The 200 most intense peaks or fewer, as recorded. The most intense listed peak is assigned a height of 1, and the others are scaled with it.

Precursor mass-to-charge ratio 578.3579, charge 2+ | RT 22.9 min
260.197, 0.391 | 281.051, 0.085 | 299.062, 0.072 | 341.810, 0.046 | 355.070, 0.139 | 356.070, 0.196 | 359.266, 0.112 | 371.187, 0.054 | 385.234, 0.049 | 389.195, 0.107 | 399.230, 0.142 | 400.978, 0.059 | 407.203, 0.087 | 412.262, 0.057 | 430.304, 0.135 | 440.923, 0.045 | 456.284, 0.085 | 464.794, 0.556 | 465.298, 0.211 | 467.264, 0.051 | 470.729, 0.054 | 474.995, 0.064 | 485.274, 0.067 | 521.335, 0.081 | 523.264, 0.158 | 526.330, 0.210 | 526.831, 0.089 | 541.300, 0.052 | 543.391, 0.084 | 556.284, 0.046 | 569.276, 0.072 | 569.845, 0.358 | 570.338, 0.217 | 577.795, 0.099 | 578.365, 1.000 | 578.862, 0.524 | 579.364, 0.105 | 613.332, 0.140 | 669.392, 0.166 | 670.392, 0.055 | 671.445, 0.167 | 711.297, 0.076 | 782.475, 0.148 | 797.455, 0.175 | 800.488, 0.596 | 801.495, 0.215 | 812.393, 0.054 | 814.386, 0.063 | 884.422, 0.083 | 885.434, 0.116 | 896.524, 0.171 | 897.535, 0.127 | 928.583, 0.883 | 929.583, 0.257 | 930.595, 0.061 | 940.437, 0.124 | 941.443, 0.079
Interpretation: NIKEQIAVLK
Chance of being right: 0.99
Modifications: none
Theoretical neutral mass: 1154.7023 Da
Precursor mass error: -0.9 ppm
Protein: Mechanosensitive channel MscK (mscK, P77338)
Organism: Escherichia coli
Measured neutral mass: 1154.701 Da
Stretches of unproven order: L9-K10
Peak annotations:
260.197 → y2
359.266 → y3
430.304 → y4
543.391 → y5
671.445 → y6
800.488 → y7
928.583 → y8
464.794 → y8²⁺
521.335 → y9²⁺
485.274 → b4
613.332 → b5
797.455 → b7
399.230 → b7²⁺
896.524 → b8
782.475 → y7-H2O
456.284 → y8-NH3²⁺
467.264 → b4-H2O
569.845 → prec-NH3²⁺
465.298 → y8²⁺+i
801.495 → y7+i
897.535 → b8+i
929.583 → y8+i

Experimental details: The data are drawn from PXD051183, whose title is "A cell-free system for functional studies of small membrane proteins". Derived from Escherichia coli. Sample details: extract: anti-FLAG magnetic bead pull-down. The proteins had been digested by trypsin. Data acquired on Orbitrap Exploris 480.